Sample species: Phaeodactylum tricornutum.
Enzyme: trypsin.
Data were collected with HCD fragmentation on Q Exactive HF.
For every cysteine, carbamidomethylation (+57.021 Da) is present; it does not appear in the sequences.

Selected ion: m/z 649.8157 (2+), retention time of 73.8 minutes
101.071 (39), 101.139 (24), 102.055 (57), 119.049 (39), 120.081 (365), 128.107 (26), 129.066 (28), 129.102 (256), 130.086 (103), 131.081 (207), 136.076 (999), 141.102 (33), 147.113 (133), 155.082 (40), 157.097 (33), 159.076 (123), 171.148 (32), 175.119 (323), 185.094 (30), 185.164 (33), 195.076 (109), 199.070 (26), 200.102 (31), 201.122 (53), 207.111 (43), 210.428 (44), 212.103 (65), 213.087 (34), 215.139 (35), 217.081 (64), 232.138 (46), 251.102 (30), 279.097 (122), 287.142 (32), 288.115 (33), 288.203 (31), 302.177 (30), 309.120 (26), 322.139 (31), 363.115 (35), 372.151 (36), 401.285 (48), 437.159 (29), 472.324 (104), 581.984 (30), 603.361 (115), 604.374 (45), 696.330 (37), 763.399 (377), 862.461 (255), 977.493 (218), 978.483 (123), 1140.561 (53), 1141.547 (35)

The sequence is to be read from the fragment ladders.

The uncharged mass of the precursor at m/z 649.8157 (2+) is 1297.617 Da.

Take water plus a proton (19.018) as the start and read the y series from the C-terminus:
y1 175.119: +156.101 = R
y2 288.203: +113.084 = L/I
y3 401.285: +113.082 = L/I
y4 472.324: +71.039 = A
y5 603.361: +131.037 = M
y6 763.399: +160.038 = C(+57.02)
y7 862.461: +99.062 = V
y8 977.493: +115.032 = D
y9 1140.561: +163.068 = Y
Subtracting the last y ion from MH+: 158.06 = possibly A + S, or G + T (order not shown)

b ladder, read from the N-terminal end, beginning with a proton (1.007):
b2 159.076: +158.069 = possibly A + S, or G + T (order not shown)
b3 322.139: +163.063 = Y
b4 437.159: +115.020 = D

What the steps support is [158.069]YDVCMALLR; they leave the rest open. L is written for L/I.

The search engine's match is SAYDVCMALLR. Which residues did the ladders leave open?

SA accounts for the 158.069 gap (calc. 158.069).
The peptide's calculated mass is 1297.616 Da.

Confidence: 0.99
Annotated peaks:
ion	m/z
y1	175.12
y2	288.20
y3	401.29
y4	472.32
y5	603.36
y6	763.40
y7	862.46
y8	977.49
y9	1140.56
b2	159.08
b3	322.14
b4	437.16
a2	131.08
internal-YD-CO	251.10
internal-YD	279.10
internal-CMA	363.12
imm. Y	136.08